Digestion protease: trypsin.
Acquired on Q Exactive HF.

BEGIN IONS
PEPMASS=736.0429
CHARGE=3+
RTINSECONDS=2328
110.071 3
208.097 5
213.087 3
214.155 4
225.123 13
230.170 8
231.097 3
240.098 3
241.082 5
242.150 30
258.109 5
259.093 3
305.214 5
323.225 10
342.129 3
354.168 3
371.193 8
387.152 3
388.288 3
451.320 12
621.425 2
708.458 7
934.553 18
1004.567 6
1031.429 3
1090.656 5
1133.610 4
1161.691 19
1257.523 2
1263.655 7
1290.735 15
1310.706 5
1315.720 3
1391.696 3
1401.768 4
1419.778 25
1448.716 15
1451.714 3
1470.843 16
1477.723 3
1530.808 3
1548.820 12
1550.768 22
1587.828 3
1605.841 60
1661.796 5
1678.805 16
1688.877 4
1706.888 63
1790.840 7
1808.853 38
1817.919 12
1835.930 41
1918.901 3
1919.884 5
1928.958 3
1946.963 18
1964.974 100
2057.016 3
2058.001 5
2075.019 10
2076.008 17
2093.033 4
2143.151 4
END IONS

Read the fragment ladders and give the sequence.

Precursor at m/z 736.0429 and 3+, hence neutral mass 2205.107 Da.

y ladder as read from the C-terminus, with water plus a proton (19.018) as the base:
y1 451.320: +432.302 = K(+304.21)
y3 621.425: +170.105 = a gap consistent with A + V, or G + L/I
y4 708.458: +87.033 = S
y6 934.553: +226.095 = a gap consistent with E + P
y7 1090.656: +156.103 = R
y8 1161.691: +71.035 = A
y9 1290.735: +129.044 = E
y10 1419.778: +129.043 = E
y11 1548.820: +129.042 = E
y12 1605.841: +57.021 = G
y13 1706.888: +101.047 = T
y14 1835.930: +129.042 = E
y15 1964.974: +129.044 = E
y16 2093.033: +128.059 = Q
From the last y ion to the whole peptide (MH+): 113.08 = L/I

b ions read from the N-terminal end; the starting point is a proton (1.007):
b2 242.150: +241.143 = a gap consistent with L/I + Q
b3 371.193: +129.043 = E

Together the steps give LQEETGEEEAR{226.095}S{170.105}K[+304.2071], with each open stretch written as its mass. Each L may be isoleucine.

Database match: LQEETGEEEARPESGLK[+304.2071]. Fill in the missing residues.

226.095: PE, 226.095 by calculation
170.105: GL, 170.106 by calculation
Calculated mass 2205.109 Da; observed 2205.107 Da.

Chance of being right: 0.99
Annotated peaks: 451.32 y1; 621.43 y3; 708.46 y4; 934.55 y6; 1090.66 y7; 1161.69 y8; 1290.74 y9; 1419.78 y10; 1548.82 y11; 1605.84 y12; 1706.89 y13; 1835.93 y14; 1964.97 y15; 2093.03 y16; 242.15 b2; 371.19 b3; 1401.77 y10-H2O; 1530.81 y11-H2O; 1587.83 y12-H2O; 1688.88 y13-H2O; 1817.92 y14-H2O; 1946.96 y15-H2O; 2075.02 y16-H2O; 2076.01 y16-NH3; 225.12 b2-NH3; 354.17 b3-NH3; 214.16 a2; 213.09 int(ET-H2O); 231.10 int(ET); 240.10 int(QE-H2O); 241.08 int(EE-H2O); 258.11 int(QE); 259.09 int(EE); 387.15 int(QEE); 305.21 whole tag